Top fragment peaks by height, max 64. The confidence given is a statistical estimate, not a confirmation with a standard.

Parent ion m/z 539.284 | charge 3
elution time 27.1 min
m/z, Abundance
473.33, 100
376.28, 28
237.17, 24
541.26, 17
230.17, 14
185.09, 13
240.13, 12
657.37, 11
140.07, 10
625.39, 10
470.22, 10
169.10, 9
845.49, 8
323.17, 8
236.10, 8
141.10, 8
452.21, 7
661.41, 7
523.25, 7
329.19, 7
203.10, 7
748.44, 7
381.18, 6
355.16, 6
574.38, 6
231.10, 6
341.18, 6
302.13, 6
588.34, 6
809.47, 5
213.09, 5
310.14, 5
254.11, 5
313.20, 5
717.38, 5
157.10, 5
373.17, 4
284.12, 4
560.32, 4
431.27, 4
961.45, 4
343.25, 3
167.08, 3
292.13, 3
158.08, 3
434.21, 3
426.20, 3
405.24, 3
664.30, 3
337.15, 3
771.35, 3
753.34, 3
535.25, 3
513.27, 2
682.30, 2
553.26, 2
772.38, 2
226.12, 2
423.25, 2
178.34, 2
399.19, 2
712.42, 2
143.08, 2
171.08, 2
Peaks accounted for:
internal PA-28: 141.10
internal AA: 143.08
internal PS-28: 157.10
internal PS-18: 167.08
internal PA: 169.10
internal PS: 185.09
a2: 203.10
b2-18: 213.09
whole tag: 230.17
b2: 231.10
y2^2+: 237.17
internal PAA: 240.13
internal ATE-18: 284.12
internal ATE: 302.13
b3-18: 310.14
internal TPAA: 341.18
internal AATE: 373.17
y1: 376.28
b4-18: 381.18
b4: 399.19
y6^2+: 423.25
b5-18: 452.21
b5: 470.22
y2: 473.33
internal PAATEA: 541.26
b6-18: 553.26
y3: 574.38
y4: 661.41
b7-18: 682.30
y5: 748.44
b8-18: 753.34
b8: 771.35
y6: 845.49
Plausible peptides:
#1 ETPAATEAPSSTPK(tmt), probability 0.99
Calculated mass: 1614.8304 Da
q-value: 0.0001
Protein match: Brain acid soluble protein 1 (BASP1, P80723)
Residues: 185-198
Organism: Homo sapiens
Observed mass: 1614.830 Da
Residues the ladder does not order: E1-T2, P3-A4, T6-A8

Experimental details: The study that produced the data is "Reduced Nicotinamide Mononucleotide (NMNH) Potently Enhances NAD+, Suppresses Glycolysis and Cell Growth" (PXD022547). The analysed material came from Homo sapiens. Sample details: material: cultured cells. Proteins were digested with trypsin. The instrument was Orbitrap Fusion Lumos, and the fragmentation method was HCD.